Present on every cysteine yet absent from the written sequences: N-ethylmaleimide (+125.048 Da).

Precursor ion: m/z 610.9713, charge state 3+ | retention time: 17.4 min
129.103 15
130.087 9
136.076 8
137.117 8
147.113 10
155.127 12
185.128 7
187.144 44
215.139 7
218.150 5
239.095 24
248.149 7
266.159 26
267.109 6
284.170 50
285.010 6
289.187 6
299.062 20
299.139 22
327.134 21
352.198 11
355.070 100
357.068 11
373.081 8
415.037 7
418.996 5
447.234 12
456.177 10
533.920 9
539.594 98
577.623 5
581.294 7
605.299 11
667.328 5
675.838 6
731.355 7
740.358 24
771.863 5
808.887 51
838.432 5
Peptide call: TIHEQQQQEKYEAAK
Confidence: 0.99
Bond coverage: 8 of 14
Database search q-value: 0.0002
Protein's organism: Drosophila melanogaster
Residues whose order the peaks leave open: T1-I2, E9-K10, Y11-E12
Peak annotations:
ion	m/z
y1-H2O	129.10
y1-NH3	130.09
Y immonium	136.08
y1	147.11
a2	187.14
b2	215.14
y2	218.15
y3	289.19
b3	352.20
y13 3+	539.59
y5	581.29
parent-NH3 3+	605.30
y11-NH3 2+	667.33
y11 2+	675.84
y12-H2O 2+	731.36
y12 2+	740.36
b12 2+	771.86
y13 2+	808.89
y7	838.43

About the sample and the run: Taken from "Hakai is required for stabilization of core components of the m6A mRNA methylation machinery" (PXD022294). The sample was prepared from Drosophila melanogaster. Conditions of this sample: strain: S2R+; material: cells; silac mix: Hakai knockdown (heavy) vs lacZ control knockdown (light), forward. The peptides result from digestion with trypsin. Which instrument and fragmentation? Q Exactive Plus and HCD.